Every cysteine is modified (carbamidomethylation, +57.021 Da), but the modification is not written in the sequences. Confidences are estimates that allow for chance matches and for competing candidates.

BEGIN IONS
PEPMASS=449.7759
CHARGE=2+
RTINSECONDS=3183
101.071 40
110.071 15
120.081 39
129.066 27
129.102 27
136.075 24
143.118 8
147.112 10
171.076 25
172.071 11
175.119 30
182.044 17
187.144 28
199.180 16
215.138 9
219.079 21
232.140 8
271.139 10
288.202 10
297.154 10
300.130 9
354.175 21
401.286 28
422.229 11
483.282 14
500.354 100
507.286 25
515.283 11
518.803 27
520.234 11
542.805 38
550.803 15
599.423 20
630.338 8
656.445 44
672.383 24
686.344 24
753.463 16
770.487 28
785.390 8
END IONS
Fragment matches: y1 at 175.12, y2 at 288.20, y3 at 401.29, y4 at 500.35, y5 at 599.42, y6 at 656.45, y7 at 770.49, b2 at 129.07, b4 at 300.13, y7-NH3 at 753.46, a2 at 101.07, internal-NG at 172.07, internal-NGV at 271.14
Rank 1: GANGVVLIR
Confidence in the match: near certain
Mods: none; Chemical formula: C39H71N13O11; Precursor error: -2.6 ppm; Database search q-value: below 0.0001; From protein: TonB-dependent receptor (DWX27_13670, A0A3E4KWN5); Organism: Bacteroides intestinalis; Neutral mass: 897.537 Da; Order not shown by the fragments: G1-A2

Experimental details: Digestion protease: trypsin. Mass spectrometer: Orbitrap Exploris 480. Fragmentation method: HCD.